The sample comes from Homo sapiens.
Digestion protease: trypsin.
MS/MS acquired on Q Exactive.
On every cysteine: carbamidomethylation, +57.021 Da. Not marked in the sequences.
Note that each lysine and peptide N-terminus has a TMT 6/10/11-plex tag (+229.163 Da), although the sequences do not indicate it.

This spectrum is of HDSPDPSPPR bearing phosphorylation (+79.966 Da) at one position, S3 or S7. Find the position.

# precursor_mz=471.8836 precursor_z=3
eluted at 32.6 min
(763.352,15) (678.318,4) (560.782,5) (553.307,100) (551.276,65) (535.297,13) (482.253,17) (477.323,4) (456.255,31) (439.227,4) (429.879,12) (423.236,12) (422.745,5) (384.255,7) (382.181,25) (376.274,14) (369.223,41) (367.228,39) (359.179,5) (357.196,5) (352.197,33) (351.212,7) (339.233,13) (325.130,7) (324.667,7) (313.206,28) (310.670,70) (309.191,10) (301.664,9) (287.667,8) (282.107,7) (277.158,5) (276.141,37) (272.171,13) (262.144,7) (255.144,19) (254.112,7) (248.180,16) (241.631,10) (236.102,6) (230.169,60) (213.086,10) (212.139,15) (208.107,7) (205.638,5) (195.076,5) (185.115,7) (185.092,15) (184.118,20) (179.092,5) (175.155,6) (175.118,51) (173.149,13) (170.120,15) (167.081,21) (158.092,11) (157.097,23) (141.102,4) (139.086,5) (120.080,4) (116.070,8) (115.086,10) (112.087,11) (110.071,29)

Placement on S3 fits b3^2 at 325.130, y4 at 456.255 and y5 at 553.307; placement on S7 does not. The site is S3: HDS(ph)PDPSPPR.

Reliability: 99%
Fragment assignments: immonium H (110.071); immonium R-NH3 (112.087); int PS-CO (157.097); y1-NH3 (158.092); int PS-H2O (167.081); y1 (175.118); b1^2 (184.118); int PS (185.092); y3^2 (185.115); int PD (213.086); intact tag (230.169); b2^2 (241.631); y2-NH3 (255.144); y2 (272.171); b3-H3PO4^2 (276.141); y5^2 (277.158); b4-H3PO4^2 (324.667); b3^2 (325.130); a1 (339.233); y3-H2O (351.212); y3-NH3 (352.197); b1 (367.228); y3 (369.223); b5-H3PO4^2 (382.181); precursor-H3PO4^3 (439.227); y4 (456.255); b2 (482.253); y5-H2O (535.297); b3-H3PO4 (551.276); y5 (553.307); b5-H3PO4 (763.352)